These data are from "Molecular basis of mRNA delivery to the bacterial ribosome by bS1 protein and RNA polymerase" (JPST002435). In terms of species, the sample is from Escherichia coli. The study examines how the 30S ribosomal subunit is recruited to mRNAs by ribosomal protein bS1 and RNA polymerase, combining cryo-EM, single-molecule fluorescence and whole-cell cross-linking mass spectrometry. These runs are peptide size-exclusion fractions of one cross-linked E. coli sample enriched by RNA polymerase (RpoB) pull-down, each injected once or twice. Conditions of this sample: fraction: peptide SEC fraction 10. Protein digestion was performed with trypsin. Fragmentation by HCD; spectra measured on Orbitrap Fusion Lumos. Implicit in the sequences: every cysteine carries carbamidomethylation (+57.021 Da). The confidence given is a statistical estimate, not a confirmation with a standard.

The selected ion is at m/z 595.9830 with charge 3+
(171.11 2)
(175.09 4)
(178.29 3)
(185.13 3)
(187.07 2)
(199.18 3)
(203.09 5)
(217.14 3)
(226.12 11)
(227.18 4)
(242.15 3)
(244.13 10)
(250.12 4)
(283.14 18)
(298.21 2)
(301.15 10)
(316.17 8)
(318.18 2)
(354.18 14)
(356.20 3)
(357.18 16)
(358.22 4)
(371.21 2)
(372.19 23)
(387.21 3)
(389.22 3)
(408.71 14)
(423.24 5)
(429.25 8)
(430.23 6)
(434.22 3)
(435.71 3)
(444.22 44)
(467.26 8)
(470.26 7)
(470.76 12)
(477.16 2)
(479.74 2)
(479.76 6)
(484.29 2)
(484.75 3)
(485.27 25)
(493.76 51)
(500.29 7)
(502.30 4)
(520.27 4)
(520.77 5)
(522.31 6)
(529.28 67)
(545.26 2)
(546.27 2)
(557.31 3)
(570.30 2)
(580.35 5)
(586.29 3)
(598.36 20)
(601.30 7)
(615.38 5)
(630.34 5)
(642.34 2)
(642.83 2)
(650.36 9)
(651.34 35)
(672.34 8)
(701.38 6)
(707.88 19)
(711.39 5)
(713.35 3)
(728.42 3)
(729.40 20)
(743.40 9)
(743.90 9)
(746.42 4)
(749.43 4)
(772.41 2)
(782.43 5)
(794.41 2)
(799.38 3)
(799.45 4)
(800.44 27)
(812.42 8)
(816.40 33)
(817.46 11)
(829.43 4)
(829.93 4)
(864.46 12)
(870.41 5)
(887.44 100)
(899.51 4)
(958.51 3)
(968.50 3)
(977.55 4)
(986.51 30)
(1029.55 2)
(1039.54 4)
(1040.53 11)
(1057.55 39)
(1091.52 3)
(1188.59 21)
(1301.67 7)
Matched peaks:
| m/z | ion |
|---|---|
| 244.13 | y2 |
| 301.15 | y3 |
| 372.19 | y4 |
| 485.27 | y5 |
| 598.36 | y6 |
| 729.40 | y7 |
| 800.44 | y8 |
| 899.51 | y9 |
| 434.22 | b3 |
| 630.34 | b5 |
| 701.38 | b6 |
| 816.40 | b7 |
| 408.71 | b7(2+) |
| 887.44 | b8 |
| 444.22 | b8(2+) |
| 986.51 | b9 |
| 493.76 | b9(2+) |
| 1057.55 | b10 |
| 529.28 | b10(2+) |
| 1188.59 | b11 |
| 1301.67 | b12 |
| 651.34 | b12(2+) |
| 707.88 | b13(2+) |
| 743.40 | b14(2+) |
| 226.12 | y2-H2O |
| 283.14 | y3-H2O |
| 354.18 | y4-H2O |
| 799.38 | b7-NH3 |
| 870.41 | b8-NH3 |
| 435.71 | b8-NH3(2+) |
| 968.50 | b9-H2O |
| 484.75 | b9-H2O(2+) |
| 1039.54 | b10-H2O |
| 1040.53 | b10-NH3 |
| 520.27 | b10-H2O(2+) |
| 520.77 | b10-NH3(2+) |
| 586.29 | b11-NH3(2+) |
| 642.34 | b12-H2O(2+) |
| 642.83 | b12-NH3(2+) |
| 250.12 | a2 |
| 958.51 | a9 |
| 1029.55 | a10 |
| 171.11 | internal-VA |
| 175.09 | internal-AM-CO |
| 185.13 | internal-LA |
| 187.07 | internal-AD |
| 199.18 | internal-LL-CO |
| 203.09 | internal-AM |
| 227.18 | internal-LL |
| 242.15 | internal-AVA |
| 298.21 | internal-LLA |
| 316.17 | internal-AML |
| 357.18 | internal-VADA |
| 358.22 | internal-MLL |
| 429.25 | internal-AMLL |
| 743.90 | b14(2+) iso1 |
Suggested sequence: NYRPVADAVAMLLAGN(-17.03)K
Confidence: 75%